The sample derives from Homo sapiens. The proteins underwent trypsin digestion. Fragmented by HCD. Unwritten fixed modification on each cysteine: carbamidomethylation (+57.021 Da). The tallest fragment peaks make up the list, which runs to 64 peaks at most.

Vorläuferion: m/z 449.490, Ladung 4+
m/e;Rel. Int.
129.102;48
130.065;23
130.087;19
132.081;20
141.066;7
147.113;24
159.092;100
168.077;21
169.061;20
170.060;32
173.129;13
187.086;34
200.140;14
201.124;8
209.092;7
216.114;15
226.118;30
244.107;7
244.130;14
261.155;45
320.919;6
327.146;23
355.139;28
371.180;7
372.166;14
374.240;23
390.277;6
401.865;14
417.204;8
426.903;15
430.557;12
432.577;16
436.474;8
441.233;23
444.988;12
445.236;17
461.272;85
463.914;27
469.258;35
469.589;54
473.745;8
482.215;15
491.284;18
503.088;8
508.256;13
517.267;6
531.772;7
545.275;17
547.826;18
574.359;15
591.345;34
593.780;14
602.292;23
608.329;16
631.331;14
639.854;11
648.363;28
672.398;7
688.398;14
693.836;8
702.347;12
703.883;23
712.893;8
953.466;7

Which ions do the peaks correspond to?
147.113  y1
261.155  y2
374.240  y3
461.272  y4
574.359  y5
688.398  y6
491.284  y8++
547.826  y9++
591.345  y10++
648.363  y11++
432.577  y11+++
372.166  b3
129.102  y1-H2O
130.087  y1-NH3
244.130  y2-NH3
639.854  y11-NH3++
703.883  y12-NH3++
168.077  b2-H2O
169.061  b2-NH3
355.139  b3-NH3
482.215  b4-H2O
953.466  b8-NH3
545.275  b9-H2O++
602.292  b10-H2O++
702.347  b12-H2O++
444.988  precursor-H2O++++
445.236  precursor-NH3++++
173.129  internal SI-CO
201.124  internal SI
216.114  internal GW-CO
244.107  internal GW
159.092  imm(W)

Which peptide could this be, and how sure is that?
* QGWQNSIRHNLSLNK (prob. 99%)

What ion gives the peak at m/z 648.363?
The peak at m/z 648.363 is assigned to y11++, which represents the last 11 residues (NSIRHNLSLNK), charge 2+.

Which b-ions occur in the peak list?
b3.